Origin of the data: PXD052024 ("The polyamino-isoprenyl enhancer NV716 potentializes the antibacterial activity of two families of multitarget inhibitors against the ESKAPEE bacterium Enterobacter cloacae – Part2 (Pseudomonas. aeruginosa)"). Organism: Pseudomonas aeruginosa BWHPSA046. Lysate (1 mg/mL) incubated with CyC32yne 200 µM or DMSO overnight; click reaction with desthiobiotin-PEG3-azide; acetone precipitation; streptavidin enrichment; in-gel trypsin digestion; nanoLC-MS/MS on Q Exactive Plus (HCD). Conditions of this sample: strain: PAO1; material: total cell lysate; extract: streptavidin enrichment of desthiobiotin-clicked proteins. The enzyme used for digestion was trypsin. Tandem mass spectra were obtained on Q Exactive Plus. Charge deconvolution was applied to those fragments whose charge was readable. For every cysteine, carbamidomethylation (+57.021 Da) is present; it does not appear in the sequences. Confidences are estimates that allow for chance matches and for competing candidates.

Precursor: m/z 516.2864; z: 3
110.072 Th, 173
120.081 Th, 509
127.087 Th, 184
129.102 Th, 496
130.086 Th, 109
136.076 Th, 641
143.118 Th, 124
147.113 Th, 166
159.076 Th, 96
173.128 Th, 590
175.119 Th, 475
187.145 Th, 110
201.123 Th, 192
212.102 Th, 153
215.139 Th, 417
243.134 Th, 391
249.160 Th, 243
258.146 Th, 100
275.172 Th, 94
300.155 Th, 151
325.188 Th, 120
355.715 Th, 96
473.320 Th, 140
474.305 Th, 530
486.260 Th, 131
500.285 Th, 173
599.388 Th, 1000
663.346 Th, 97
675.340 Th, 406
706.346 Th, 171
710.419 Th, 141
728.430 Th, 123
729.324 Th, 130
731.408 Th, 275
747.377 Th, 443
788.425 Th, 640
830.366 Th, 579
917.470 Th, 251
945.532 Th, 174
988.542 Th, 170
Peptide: LYK(+43.01)EEIEPNLKK 25%; or (+43.01)-LYKEEIEPNLKK 10%
Too few site-determining ions to place the modification firmly.
Measured neutral mass: 1545.837 Da
Explained peaks (best match): 599.39 [y(5)], 136.08 [imm(Y)], 129.10 [y(1)-H2O], 249.16 [a(2)], 706.35 [b(5)], 147.11 [y(1)], 710.42 [y(6)-H2O], 728.43 [y(6)], 325.19 [int(PNL)], 130.09 [y(1)-NH3], 355.72 [y(6)-H2O^2+]